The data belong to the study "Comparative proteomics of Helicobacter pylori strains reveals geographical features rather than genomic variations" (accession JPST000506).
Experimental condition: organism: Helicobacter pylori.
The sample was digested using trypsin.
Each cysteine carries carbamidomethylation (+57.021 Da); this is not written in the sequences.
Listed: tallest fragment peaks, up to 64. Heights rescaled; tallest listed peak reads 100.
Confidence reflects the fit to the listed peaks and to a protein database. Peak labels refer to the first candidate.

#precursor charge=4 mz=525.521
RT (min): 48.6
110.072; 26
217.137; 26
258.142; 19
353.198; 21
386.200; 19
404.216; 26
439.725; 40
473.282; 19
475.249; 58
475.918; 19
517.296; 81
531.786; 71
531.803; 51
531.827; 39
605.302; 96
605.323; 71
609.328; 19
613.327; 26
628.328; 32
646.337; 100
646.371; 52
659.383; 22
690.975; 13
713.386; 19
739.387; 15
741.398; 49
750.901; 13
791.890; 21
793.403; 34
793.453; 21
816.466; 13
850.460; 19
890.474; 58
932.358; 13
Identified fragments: 646.337 -> y5, 605.302 -> b10^2+, 517.296 -> y4, 531.786 -> b9^2+, 475.249 -> b8^2+, 890.474 -> y7, 741.398 -> b6, 439.725 -> b7^2+, 793.403 -> y6, 628.328 -> y5-H2O, 110.072 -> immonium H, 404.216 -> y3, 613.327 -> b5, 791.890 -> b13^2+, 258.142 -> y2-H2O, 386.200 -> y3-H2O, 713.386 -> a6
Possible identities:
  DRIEVQHALM[Oxidation]PFELQEK | 0.99
Elemental formula: C92H147N25O29S
Monoisotopic mass: 2098.0517 Da
Protein: Fumarate reductase flavoprotein subunit (frdA, O06913)
Location: 656-672
Measured neutral mass: 2098.055 Da